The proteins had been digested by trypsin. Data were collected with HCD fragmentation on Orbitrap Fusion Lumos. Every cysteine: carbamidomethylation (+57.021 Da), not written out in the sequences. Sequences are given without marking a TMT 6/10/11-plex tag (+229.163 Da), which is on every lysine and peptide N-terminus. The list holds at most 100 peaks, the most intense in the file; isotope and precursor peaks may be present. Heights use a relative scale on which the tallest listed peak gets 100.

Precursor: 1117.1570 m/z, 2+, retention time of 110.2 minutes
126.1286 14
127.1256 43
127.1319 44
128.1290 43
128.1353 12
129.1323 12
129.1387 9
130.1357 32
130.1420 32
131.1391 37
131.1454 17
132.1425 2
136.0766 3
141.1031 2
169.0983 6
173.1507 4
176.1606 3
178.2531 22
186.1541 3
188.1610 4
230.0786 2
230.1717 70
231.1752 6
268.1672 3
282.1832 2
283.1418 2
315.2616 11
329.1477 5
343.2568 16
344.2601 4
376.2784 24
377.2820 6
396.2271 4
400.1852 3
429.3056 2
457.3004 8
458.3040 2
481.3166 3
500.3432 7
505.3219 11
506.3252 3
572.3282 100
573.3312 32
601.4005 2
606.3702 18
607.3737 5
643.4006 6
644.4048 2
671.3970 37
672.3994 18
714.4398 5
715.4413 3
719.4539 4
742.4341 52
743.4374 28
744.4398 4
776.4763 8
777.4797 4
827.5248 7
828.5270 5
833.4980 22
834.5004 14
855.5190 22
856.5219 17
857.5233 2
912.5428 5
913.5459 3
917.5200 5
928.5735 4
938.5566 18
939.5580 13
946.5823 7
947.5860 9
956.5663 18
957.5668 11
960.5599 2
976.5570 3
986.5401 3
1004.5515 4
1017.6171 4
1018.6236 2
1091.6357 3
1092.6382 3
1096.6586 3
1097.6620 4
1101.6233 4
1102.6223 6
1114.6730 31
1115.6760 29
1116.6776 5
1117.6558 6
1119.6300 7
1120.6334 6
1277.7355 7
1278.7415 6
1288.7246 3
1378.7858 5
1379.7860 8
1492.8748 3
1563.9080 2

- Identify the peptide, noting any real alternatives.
  LNDVAITYPAIGGLTEK
Posterior probability: 0.99
Could also be: -

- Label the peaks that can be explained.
  y1: 376.2784
y2: 505.3219
y3: 606.3702
y4: 719.4539
y5: 776.4763
y6: 833.4980
y7: 946.5823
y8: 1017.6171
y9: 1114.6730
y10: 1277.7355
y11: 1378.7858
b1: 343.2568
b2: 457.3004
b3: 572.3282
b4: 671.3970
b5: 742.4341
b6: 855.5190
b7: 956.5663
b8: 1119.6300
y7-H2O: 928.5735
y9-H2O: 1096.6586
b7-H2O: 938.5566
b8-H2O: 1101.6233
a1: 315.2616
a2: 429.3056
a4: 643.4006
a5: 714.4398
a6: 827.5248
a8: 1091.6357
internal-PA-CO: 141.1031
internal-PA: 169.0983
internal-ND: 230.0786
internal-PAI: 282.1832
internal-NDV: 329.1477
internal-PAIGG: 396.2271
internal-NDVA: 400.1852
Imm-Y: 136.0766
tag ion: 230.1717
reporter: 126.1286
reporter: 127.1256
reporter: 127.1319
reporter: 128.1290
reporter: 128.1353
reporter: 129.1323
reporter: 129.1387
reporter: 130.1357
reporter: 130.1420
reporter: 131.1391
reporter: 131.1454
reporter 13C: 132.1425
tag ion 13C: 231.1752
b1 13C: 344.2601
y1 13C: 377.2820
b2 13C: 458.3040
y2 13C: 506.3252
b3 13C: 573.3312
y3 13C: 607.3737
a4 13C: 644.4048
b4 13C: 672.3994
a5 13C: 715.4413
b5 13C: 743.4374
b5 13C2: 744.4398
y5 13C: 777.4797
a6 13C: 828.5270
y6 13C: 834.5004
b6 13C: 856.5219
b6 13C2: 857.5233
b7-H2O 13C: 939.5580
y7 13C: 947.5860
b7 13C: 957.5668
y8 13C: 1018.6236
a8 13C: 1092.6382
y9 13C: 1115.6760
y9 13C2: 1116.6776
b8 13C: 1120.6334
y10 13C: 1278.7415

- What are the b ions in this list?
  b1, b2, b3, b4, b5, b6, b7 and b8.